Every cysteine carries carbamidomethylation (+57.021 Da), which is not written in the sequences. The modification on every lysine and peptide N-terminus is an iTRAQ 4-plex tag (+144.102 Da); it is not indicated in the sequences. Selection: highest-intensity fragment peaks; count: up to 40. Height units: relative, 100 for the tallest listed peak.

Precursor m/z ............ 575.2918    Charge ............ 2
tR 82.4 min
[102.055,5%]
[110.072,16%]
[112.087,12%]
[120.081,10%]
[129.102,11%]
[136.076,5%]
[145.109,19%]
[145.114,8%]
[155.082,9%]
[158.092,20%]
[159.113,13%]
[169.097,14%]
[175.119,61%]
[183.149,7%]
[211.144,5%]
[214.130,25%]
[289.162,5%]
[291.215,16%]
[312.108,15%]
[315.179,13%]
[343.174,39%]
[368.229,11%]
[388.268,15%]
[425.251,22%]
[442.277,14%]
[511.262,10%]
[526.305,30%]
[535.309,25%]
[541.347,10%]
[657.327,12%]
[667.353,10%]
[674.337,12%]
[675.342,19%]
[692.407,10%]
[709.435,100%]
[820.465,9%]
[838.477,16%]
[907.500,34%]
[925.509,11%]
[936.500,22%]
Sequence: S(ph)EPAVGPLR - 99%
Mods: phosphorylation on S1 | Chemical formula: C44[13C]3H81N13[15N]O17P | Theoretical neutral mass: 1148.5713 Da | Error: -1.9 ppm | Cleavages seen: 5 of 8 | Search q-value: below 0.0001 | From protein: Sorbin and SH3 domain-containing protein 2 (Sorbs2, Q3UTJ2) | Position in protein: 339-347 | Observed mass: 1148.569 Da
Annotation:
mz,ion
102.055,imm E
112.087,imm R-NH3
145.109,cleaved tag
155.082,internal GP
158.092,y1-NH3
169.097,internal PA
175.119,y1
183.149,internal PL-CO
211.144,internal PL
312.108,b1
343.174,b2-H3PO4
368.229,y3-NH3
425.251,y4-NH3
442.277,y4
511.262,b4-H3PO4
526.305,precursor-H3PO4 2+
541.347,y5
667.353,b6-H3PO4
692.407,y7-NH3
709.435,y7
820.465,y8-H2O
838.477,y8

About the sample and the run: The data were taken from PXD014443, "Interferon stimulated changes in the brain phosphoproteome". The sample was obtained from Mus musculus. Experimental condition: material: primary astrocytes; extract: singly phosphorylated peptides; fraction: 2. Proteins were cut into peptides with trypsin. Measured on Q Exactive.